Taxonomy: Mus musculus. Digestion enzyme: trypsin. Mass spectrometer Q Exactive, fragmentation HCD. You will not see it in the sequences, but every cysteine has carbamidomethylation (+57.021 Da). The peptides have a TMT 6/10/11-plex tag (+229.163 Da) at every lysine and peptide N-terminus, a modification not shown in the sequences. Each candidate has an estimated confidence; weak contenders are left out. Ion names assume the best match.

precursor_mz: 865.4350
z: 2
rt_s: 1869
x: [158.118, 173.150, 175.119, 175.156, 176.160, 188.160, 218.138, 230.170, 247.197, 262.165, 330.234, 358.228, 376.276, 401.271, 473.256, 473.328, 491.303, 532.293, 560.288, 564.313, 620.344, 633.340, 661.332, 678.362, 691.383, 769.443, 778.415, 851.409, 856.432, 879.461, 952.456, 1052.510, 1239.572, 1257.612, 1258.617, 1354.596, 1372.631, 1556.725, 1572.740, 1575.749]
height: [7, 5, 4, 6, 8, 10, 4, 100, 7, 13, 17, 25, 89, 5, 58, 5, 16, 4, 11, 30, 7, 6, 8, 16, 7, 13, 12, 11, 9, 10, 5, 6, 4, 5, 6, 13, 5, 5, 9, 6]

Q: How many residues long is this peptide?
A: Residue count: 11.

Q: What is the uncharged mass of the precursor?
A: Taking the proton mass 1.00728 off the m/z and then multiplying by 2 gives 1728.855 Da.

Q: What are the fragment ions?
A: 376.276 y1 +K, 491.303 y2 +D, 620.344 y3 +E, 691.383 y4 +A, 778.415 y5 +S, 879.461 y6 +T, 1257.612 y9 +STW[Trp->Kynurenin], 1372.631 y10 +D, 358.228 b1 +Q, 473.256 b2 +D, 560.288 b3 +S, 661.332 b4 +T, 851.409 b5 +W[Trp->Kynurenin], 952.456 b6 +T, 1239.572 b9 +SAE, 1354.596 b10 +D, 1052.510 y7-17, 330.234 a1, 532.293 a3, 633.340 a4, 856.432 precursor-18^2, 230.170 intact tag, 1258.617 y9+i

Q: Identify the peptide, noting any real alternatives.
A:
1. QDSTW[Trp->Kynurenin]TSAEDK (confidence 90%)

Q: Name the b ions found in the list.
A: b1, b2, b3, b4, b5, b6, b9 and b10.

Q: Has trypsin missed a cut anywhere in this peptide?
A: None present.

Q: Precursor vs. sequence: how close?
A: The calculated m/z equals 865.4359; accordingly, the error equals -1.0 ppm.